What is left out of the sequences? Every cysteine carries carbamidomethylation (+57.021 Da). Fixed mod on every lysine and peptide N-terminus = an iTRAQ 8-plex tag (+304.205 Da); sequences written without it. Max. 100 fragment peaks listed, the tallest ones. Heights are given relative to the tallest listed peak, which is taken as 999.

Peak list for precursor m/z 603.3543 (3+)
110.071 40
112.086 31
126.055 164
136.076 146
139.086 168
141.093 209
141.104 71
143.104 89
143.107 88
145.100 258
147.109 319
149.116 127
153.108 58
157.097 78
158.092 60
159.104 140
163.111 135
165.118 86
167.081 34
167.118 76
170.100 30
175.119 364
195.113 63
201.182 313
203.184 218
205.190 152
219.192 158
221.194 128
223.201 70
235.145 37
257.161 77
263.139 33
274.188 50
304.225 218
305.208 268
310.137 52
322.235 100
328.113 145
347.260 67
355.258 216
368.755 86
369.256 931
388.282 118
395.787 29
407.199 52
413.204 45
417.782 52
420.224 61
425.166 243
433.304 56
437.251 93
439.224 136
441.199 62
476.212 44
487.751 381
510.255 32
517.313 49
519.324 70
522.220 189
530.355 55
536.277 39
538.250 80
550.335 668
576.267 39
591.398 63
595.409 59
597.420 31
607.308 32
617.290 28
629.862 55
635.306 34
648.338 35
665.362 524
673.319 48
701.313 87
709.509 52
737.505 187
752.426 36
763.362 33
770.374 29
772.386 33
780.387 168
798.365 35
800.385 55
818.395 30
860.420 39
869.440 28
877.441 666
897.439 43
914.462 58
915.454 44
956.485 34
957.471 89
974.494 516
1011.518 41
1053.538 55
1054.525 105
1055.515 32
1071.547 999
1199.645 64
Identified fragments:
- y1, 175.119
- y2, 274.188
- y3, 437.251
- y4, 550.335
- y5, 665.362
- y6, 780.387
- y7, 877.441
- y7^2+, 439.224
- y8, 974.494
- y8^2+, 487.751
- y9, 1071.547
- y9^2+, 536.277
- b1^2+, 369.256
- b2^2+, 417.782
- b6^2+, 629.862
- y1-NH3, 158.092
- y2-NH3, 257.161
- y3-NH3, 420.224
- y5-NH3, 648.338
- y6-NH3, 763.362
- y7-NH3, 860.420
- y8-H2O, 956.485
- y8-NH3, 957.471
- y9-H2O, 1053.538
- y9-NH3, 1054.525
- int(PP-CO), 167.118
- int(PP), 195.113
- int(YV-CO), 235.145
- int(YV), 263.139
- int(PPD), 310.137
- int(PDD), 328.113
- int(PPDD), 425.166
- int(PDDI), 441.199
- int(PPPDD), 522.220
- int(PPDDI), 538.250
- int(PPPDDI), 635.306
- int(PPDDIY), 701.313
- imm. R-NH3, 112.086
- imm. Y, 136.076
Peptide call: KPPPDDIYVR
Confidence in the match: almost certain, 99%
Formula: C69[13C]14H134N20[15N]2O22
Calculated monoisotopic mass: 1807.0453 Da
Precursor error: -2.4 ppm
Backbone bonds with an ion: 9 of 9
Protein match: glutathione transferase (GSTA4, A0A452EXA4)
Position in protein: 205-214
Organism: Capra hircus

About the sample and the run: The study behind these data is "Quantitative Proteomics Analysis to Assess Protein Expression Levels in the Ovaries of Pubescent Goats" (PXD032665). Organism(s): Capra hircus. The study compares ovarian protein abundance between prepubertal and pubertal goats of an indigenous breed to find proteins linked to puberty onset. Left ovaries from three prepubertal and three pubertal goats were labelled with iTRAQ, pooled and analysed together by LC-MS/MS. Sample details: strain: Anhui white goat; material: ovary; itraq mix: prepubertal and pubertal ovaries. The protease used was trypsin. MS instrument: Q Exactive HF.